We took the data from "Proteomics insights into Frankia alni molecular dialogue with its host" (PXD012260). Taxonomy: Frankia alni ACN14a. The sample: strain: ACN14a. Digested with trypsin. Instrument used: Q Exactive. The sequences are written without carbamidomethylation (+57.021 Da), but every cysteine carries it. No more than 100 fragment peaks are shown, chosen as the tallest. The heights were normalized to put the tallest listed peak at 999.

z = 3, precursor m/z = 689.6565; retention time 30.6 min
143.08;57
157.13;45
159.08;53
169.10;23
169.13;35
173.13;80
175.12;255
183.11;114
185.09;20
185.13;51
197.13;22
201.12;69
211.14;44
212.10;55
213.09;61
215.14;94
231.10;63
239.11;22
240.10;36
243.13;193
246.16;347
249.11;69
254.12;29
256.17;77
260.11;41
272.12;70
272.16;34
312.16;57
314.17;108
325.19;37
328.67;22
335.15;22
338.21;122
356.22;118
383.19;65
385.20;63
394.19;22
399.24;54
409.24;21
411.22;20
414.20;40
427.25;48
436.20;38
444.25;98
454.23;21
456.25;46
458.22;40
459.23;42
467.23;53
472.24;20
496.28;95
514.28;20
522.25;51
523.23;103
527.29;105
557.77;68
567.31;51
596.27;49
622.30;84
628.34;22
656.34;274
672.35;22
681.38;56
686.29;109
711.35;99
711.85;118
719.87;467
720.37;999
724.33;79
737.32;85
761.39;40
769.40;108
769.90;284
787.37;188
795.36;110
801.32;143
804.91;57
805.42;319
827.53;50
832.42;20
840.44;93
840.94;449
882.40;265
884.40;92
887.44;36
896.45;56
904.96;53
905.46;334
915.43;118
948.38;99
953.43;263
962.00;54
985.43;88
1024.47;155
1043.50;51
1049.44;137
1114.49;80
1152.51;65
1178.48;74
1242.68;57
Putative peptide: RLEQEMQQAASAQEYER (99%)
Matched intensity: 22%
Cleavages seen: 13 of 16
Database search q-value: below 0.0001
Protein match: UvrABC system protein C (uvrC, Q0RH00)
Location: 213-229
Organism: Frankia alni
Measured neutral mass: 2065.948 Da
Stretches of unproven order: R1-E3, Y15-E16
Marked peaks:
175.12 → y1
328.67 → b5++
394.19 → b6++
399.24 → b3
458.22 → b7++
467.23 → y3
522.25 → b8++
527.29 → b4
557.77 → b9++
596.27 → y4
628.34 → a5
656.34 → b5
724.33 → y5
787.37 → b6
795.36 → y6
882.40 → y7
887.44 → a7
915.43 → b7
953.43 → y8
1024.47 → y9
1043.50 → b8